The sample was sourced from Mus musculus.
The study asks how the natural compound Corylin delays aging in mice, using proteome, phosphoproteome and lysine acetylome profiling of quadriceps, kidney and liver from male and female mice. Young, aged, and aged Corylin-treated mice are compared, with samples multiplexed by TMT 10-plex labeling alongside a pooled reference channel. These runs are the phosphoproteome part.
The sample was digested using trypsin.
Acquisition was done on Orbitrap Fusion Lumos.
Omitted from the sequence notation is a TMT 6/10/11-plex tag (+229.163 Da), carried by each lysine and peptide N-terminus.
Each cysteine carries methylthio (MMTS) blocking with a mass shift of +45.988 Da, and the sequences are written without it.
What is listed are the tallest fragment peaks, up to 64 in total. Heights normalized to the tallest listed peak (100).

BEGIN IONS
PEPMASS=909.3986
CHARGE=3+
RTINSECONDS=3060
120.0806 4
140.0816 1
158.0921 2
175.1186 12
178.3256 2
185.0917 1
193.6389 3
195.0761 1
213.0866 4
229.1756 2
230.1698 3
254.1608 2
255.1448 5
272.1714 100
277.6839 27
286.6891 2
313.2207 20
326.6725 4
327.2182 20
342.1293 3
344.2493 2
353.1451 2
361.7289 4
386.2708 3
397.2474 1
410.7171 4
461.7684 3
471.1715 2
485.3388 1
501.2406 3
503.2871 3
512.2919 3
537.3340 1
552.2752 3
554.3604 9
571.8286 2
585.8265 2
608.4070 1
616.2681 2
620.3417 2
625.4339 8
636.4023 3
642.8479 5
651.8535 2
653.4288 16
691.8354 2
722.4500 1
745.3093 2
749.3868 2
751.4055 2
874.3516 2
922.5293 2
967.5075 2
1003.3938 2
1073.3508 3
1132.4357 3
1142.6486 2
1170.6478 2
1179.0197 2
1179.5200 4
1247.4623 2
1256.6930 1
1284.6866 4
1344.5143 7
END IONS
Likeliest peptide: RVSVCAETFNPDEEEEDNDPR
Estimated probability: 0.99
PTMs: only the fixed ones | Monoisotopic mass: 2725.1799 Da | Mass error: -2.2 ppm | Backbone bonds with an ion: 14 of 20 | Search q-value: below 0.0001 | From protein: cAMP-dependent protein kinase type II-alpha regulatory subunit (Prkar2a, P12367) | Residues: 94-114 | Protein's organism: Mus musculus | Neutral mass: 2725.174 Da | Order not shown by the fragments: V4-C5, A6-N10, N18-D19
Assignments:
y1	175.12
y2	272.17
y4	501.24
y5	616.27
y6	745.31
y7	874.35
y8	1003.39
y9	1132.44
y10	1247.46
y11	1344.51
b1	386.27
b1 2+	193.64
b2	485.34
b3 2+	286.69
b5 2+	410.72
b10 2+	691.84
y1-NH3	158.09
y2-H2O	254.16
y2-NH3	255.14
b3-H2O	554.36
b3-H2O 2+	277.68
b4-H2O	653.43
b4-H2O 2+	327.22
b8-H2O 2+	552.28
internal PD-CO	185.09
internal PD	213.09
internal PDE	342.13
internal PDEE	471.17
imm. F	120.08
whole tag	230.17